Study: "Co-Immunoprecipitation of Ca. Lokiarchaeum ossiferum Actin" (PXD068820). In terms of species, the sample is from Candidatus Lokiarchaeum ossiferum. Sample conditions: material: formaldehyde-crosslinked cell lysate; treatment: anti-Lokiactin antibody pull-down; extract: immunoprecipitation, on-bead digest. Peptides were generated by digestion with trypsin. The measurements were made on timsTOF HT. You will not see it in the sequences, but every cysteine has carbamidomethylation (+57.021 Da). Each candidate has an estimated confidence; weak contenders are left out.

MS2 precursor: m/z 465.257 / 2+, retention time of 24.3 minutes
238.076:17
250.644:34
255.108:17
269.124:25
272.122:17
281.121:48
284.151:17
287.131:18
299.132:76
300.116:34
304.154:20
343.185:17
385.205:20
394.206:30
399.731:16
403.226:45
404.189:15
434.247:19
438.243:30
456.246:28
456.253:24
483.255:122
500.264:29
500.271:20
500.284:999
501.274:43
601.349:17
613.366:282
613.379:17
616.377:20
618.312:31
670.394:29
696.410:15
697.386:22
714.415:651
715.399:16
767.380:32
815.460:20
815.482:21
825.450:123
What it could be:
#1 NTTIPVER: 0.99
Modified residues: none
Calculated mass: 928.4978 Da
Cleavages seen: 5 of 7
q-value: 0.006
Order taken from the database: V6-R8
Peaks accounted for:
- 500.284: y4
- 714.415: y6
- 613.366: y5
- 483.255: y4-NH3
- 299.132: b3-H2O
- 403.226: y3
- 250.644: y4²⁺
- 300.116: b3-NH3
- 456.253: parent-H2O²⁺
- 697.386: y6-NH3
- 815.460: y7
- 287.131: y2-NH3
- 696.410: y6-H2O